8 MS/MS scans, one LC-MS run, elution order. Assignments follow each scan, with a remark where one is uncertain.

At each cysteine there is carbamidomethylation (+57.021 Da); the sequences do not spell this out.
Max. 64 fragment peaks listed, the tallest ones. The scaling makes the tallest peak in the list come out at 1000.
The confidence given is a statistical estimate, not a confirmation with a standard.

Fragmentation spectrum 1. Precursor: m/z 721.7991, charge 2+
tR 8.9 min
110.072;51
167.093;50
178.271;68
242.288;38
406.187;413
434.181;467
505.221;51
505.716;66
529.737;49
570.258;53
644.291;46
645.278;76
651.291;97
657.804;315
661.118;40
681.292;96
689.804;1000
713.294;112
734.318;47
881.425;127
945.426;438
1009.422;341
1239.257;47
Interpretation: (-17.03)-QQGHPNM(+15.99)GGSM(+15.99)QR (confidence 90%)
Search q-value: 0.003
Protein match: Single-stranded DNA-binding protein 3 (SSBP3, Q9BWW4)
Species: Homo sapiens
Observed mass: 1441.584 Da
Residues whose order the peaks leave open: Q1-H4, P5-N6, G8-R13
Fragment matches: {"immonium H": 110.072, "a(4)": 406.187, "b(4)": 434.181, "y(9)^2": 505.221, "b(6)": 645.278, "y(6)": 651.291, "prec-64^2": 689.804, "prec-17^2": 713.294, "y(9)-64": 945.426, "y(9)": 1009.422}

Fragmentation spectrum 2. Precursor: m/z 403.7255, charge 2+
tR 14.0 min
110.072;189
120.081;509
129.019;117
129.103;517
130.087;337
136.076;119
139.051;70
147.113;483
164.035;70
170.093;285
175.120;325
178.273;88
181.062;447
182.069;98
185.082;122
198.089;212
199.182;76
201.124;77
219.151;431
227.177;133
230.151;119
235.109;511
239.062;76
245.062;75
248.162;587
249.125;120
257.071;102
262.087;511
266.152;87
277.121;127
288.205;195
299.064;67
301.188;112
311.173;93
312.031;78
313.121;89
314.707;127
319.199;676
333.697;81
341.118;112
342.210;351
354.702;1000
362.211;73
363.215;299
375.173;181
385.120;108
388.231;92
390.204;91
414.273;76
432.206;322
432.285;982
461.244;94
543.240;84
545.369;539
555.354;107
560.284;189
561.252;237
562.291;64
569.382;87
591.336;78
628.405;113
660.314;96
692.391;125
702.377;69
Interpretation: NM(+15.99)LLATK (confidence 99%)
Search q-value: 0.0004
Observed mass: 805.436 Da
Residues whose order the peaks leave open: N1-M2
Fragment matches: {"y(1)-18": 129.103, "y(1)-17": 130.087, "y(1)": 147.113, "b(2)-64": 198.089, "y(2)-18": 230.151, "b(2)-17": 245.062, "y(2)": 248.162, "b(2)": 262.087, "y(3)-18": 301.188, "b(3)-64": 311.173, "y(3)": 319.199, "b(3)": 375.173, "y(4)-18": 414.273, "y(4)": 432.285, "y(5)": 545.369, "y(6)-64": 628.405}

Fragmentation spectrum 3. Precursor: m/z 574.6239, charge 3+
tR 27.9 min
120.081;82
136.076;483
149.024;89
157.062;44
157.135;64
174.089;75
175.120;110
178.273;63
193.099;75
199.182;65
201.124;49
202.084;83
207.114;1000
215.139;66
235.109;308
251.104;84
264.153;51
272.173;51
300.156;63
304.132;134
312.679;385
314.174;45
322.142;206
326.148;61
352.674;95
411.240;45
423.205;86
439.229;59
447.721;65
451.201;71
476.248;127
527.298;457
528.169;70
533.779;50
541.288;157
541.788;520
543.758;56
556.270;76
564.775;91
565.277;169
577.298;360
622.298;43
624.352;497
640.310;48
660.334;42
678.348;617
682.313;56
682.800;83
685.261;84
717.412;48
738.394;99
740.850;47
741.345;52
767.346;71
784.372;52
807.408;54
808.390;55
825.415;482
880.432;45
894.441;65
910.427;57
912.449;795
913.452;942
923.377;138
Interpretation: NSPNNISGISNPPGTPR (confidence 99%)
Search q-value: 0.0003
Protein match: Single-stranded DNA-binding protein 3 (SSBP3, Q9BWW4)
Species: Homo sapiens
Observed mass: 1720.850 Da
Residues whose order the peaks leave open: N1-S2, P3-I6, S7-G8, I9-S10, P13-T15
Fragment matches: {"a(2)": 174.089, "y(1)": 175.120, "b(2)": 202.084, "y(4)-17^2": 207.114, "y(5)^2": 264.153, "y(2)": 272.173, "y(6)^2": 312.679, "int(PNN)": 326.148, "y(5)": 527.298, "y(11)^2": 541.788, "b(6)-18": 622.298, "y(6)": 624.352, "b(6)": 640.310, "y(7)": 738.394, "b(8)": 784.372, "b(9)-17": 880.432}

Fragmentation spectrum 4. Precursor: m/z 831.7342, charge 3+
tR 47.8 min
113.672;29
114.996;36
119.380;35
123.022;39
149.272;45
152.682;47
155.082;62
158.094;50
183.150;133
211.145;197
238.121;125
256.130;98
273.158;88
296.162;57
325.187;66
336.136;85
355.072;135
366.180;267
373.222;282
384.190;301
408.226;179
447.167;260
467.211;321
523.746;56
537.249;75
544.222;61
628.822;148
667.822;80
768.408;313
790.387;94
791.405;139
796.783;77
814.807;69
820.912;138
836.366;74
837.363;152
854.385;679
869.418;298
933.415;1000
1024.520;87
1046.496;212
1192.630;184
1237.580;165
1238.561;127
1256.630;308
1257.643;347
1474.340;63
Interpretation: M(+15.99)GNQPPGGVPGTQPLLPNSM(+15.99)DPTR (confidence 90%)
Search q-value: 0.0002
Protein match: Single-stranded DNA-binding protein 3 (SSBP3, Q9BWW4)
Species: Homo sapiens
Observed mass: 2492.181 Da
Residues whose order the peaks leave open: M1-Q4, P6-V9, P10-Q13, P14-L15, N18-D21, P22-R24
Fragment matches: {"int(PG)": 155.082, "y(1)-17": 158.094, "int(PL-28)": 183.150, "int(PL)": 211.145, "int(PGT-18)": 238.121, "int(PGT)": 256.130, "int(LPN)": 325.187, "y(3)": 373.222, "int(PGTQ)": 384.190, "int(PPGGV)": 408.226, "b(4)": 447.167, "y(8)^2": 467.211, "y(9)^2": 523.746, "b(5)": 544.222, "y(11)^2": 628.822, "b(9)-64": 790.387, "y(7)": 836.366, "b(9)-17": 837.363, "b(9)": 854.385, "y(8)-64": 869.418, "y(8)": 933.415, "y(9)": 1046.496, "b(13)": 1237.580, "y(11)": 1256.630, "y(11) iso1": 1257.643}

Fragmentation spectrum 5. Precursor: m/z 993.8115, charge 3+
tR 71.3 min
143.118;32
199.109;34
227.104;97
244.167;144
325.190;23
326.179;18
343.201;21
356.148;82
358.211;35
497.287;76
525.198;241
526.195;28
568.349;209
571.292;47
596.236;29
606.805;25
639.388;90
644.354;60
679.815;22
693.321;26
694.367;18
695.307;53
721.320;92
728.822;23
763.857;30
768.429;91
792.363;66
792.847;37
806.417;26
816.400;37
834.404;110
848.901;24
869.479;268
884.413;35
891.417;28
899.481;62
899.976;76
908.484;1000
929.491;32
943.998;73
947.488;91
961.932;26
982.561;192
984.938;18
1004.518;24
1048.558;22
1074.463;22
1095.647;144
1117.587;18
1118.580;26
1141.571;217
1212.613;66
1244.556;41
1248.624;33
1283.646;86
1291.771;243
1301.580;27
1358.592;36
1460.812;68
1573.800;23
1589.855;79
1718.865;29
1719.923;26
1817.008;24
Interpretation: REEESGGGGGSAGLGGPAGLAAPDLGDFPPAGR (confidence 90%)
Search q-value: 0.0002
Protein match: Zinc finger CCHC domain-containing protein 3 (ZCCHC3, Q9NUD5)
Species: Homo sapiens
Observed mass: 2978.413 Da
Residues whose order the peaks leave open: R1-A12, G13-L14, P17-A18, P23-D24, G26-D27, P29-R33
Fragment matches: {"y(5)": 497.287, "y(11)^2": 571.292, "y(12)^2": 606.805, "y(6)": 644.354, "b(16)^2": 679.815, "b(18)^2": 763.857, "b(19)^2": 792.363, "y(8)": 816.400, "b(20)^2": 848.901, "b(21)^2": 884.413, "y(9)": 929.491, "b(12)": 1074.463, "y(11)": 1141.571, "y(12)": 1212.613, "b(14)": 1244.556, "y(13)": 1283.646, "b(15)": 1301.580, "b(16)": 1358.592, "y(19)-17": 1718.865}

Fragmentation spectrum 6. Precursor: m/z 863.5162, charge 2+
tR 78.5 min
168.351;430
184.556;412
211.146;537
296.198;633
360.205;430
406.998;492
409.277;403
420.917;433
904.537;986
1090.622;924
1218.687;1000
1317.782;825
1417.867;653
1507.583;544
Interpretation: IPVVVQSVPVVYTAVR (confidence 90%)
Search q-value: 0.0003
Protein match: Krueppel-like factor 12 (KLF12, Q9Y4X4)
Species: Homo sapiens
Observed mass: 1725.018 Da
Residues whose order the peaks leave open: I1-P2, S7-V8, P9-R16
Fragment matches: {"b(2)": 211.146, "int(PVV)": 296.198, "b(4)": 409.277, "y(8)": 904.537, "y(10)": 1090.622, "y(11)": 1218.687}

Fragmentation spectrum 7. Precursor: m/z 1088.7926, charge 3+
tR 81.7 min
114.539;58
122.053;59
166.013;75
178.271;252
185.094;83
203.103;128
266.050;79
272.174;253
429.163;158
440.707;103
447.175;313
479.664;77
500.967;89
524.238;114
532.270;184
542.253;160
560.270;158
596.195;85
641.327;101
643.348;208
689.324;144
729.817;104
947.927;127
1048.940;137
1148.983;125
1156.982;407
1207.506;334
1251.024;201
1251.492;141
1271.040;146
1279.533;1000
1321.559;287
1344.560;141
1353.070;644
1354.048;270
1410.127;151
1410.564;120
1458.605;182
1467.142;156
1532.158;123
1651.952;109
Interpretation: TTEDLFGSTSESDTSTFHGFDEDDLEEPR (confidence 99%)
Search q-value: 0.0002
Observed mass: 3263.356 Da
Residues whose order the peaks leave open: S10-E11, S12-D13, T14-F17, G19-D24, L25-E27, P28-R29
Fragment matches: {"b(2)-18": 185.094, "b(2)": 203.103, "y(2)": 272.174, "b(4)-18": 429.163, "b(4)": 447.175, "b(5)-18": 542.253, "b(5)": 560.270, "y(5)": 643.348, "b(6)-18": 689.324, "y(12)^2": 729.817, "y(16)^2": 947.927, "y(18)^2": 1048.940, "y(20)^2": 1156.982, "y(21)^2": 1207.506, "y(22)^2": 1251.024, "y(23)-17^2": 1271.040, "y(23)^2": 1279.533, "y(11)": 1321.559, "y(24)-17^2": 1344.560, "y(24)^2": 1353.070, "y(12)": 1458.605, "y(26)^2": 1467.142}

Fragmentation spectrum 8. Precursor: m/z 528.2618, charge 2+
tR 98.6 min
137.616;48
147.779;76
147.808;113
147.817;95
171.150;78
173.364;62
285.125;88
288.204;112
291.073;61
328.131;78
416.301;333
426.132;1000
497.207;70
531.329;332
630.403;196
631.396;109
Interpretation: YM(+15.99)DVVKER (confidence 70%); or none of these (confidence 30%)
Observed mass: 1054.509 Da
Fragment matches: {"b(3)": 426.132, "y(4)": 531.329, "y(5)": 630.403}

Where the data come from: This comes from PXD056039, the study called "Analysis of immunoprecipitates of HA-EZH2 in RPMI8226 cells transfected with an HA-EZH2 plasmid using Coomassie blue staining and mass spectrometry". Taxonomy: Homo sapiens. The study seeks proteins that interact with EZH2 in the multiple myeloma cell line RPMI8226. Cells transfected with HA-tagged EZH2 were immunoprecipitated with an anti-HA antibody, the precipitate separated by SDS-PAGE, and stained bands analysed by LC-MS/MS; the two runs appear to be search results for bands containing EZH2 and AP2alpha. Anti-HA immunoprecipitation from HA-EZH2-transfected RPMI8226 cells; SDS-PAGE, Coomassie-stained bands excised, reduced/alkylated, trypsin digested; nano-LC-MS/MS on LTQ Orbitrap with 1100 HPLC. Sample details: strain: RPMI8226; material: myeloma cell line immunoprecipitate; genotype: transfected with HA-EZH2 plasmid; treatment: anti-HA immunoprecipitation (bait HA-EZH2); extract: anti-HA immunoprecipitate, SDS-PAGE gel band, trypsin digest. Protein cleavage by trypsin. The fragmentation method was HCD, and the measurements were made on LTQ Orbitrap.